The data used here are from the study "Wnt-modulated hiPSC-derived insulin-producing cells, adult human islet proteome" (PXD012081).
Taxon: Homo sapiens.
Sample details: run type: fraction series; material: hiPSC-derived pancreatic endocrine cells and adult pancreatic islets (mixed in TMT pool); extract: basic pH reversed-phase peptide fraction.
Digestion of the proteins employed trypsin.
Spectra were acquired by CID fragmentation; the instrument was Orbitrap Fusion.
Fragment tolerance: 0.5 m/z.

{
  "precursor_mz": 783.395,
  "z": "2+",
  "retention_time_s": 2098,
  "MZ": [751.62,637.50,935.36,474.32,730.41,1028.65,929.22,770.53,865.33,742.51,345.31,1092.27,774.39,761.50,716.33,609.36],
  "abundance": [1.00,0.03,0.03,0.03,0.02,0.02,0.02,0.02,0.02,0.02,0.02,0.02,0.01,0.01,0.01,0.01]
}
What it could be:
1) [+229.1629]-DEYPSNPM[+15.9949]VLR 90%
PTMs: a TMT 6/10/11-plex tag on the N-terminus and oxidation on M8
Chemical formula: C65[13C]4H109N16[15N]O22S
Explained intensity: 9%
Bond coverage: 3 of 10
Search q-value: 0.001
Protein: Cell surface hyaluronidase CEMIP2 (CEMIP2, Q9UHN6)
Protein positions: 1013-1023
Observed mass: 1564.775 Da
Peak annotations:
- b3, 637.50
- b6, 935.36
- b2, 474.32
- b4-H2O, 716.33
- a3, 609.36